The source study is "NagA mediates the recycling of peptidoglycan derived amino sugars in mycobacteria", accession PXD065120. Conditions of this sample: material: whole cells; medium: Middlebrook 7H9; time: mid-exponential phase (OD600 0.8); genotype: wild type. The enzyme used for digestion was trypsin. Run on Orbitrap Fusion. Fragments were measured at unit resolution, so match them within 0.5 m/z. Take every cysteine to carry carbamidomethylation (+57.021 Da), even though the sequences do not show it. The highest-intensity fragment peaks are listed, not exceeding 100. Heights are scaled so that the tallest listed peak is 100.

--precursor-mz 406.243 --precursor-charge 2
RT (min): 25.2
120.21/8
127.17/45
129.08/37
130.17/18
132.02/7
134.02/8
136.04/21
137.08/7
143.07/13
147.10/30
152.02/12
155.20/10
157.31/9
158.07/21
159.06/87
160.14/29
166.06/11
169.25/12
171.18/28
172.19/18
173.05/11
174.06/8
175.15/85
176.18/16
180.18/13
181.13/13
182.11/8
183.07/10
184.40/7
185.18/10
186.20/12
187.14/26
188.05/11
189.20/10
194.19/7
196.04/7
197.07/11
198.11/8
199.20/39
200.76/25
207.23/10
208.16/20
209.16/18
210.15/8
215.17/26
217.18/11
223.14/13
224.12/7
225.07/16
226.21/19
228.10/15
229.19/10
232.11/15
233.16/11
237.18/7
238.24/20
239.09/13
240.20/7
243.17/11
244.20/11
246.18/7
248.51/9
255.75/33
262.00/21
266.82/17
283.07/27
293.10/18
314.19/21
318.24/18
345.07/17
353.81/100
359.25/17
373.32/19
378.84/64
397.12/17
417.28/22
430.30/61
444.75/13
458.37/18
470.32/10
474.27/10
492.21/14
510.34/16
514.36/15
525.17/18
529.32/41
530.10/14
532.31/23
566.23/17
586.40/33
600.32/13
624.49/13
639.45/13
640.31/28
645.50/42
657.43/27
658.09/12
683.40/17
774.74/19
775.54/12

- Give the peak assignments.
  y1 +R at 175.15 | y2 +A at 246.18 | y3 +L at 359.25 | y4 +V at 458.37 | y5 +A at 529.32 | y6 +G at 586.40 | y7 +P at 683.40 | b3 +QPG at 283.07 | b6 +AVL at 566.23 | y1-NH3 at 158.07 | y2-H2O at 228.10 | b2-H2O at 208.16 | parent-H2O++ at 397.12

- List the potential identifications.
  QPGAVLAR
ID confidence: 99%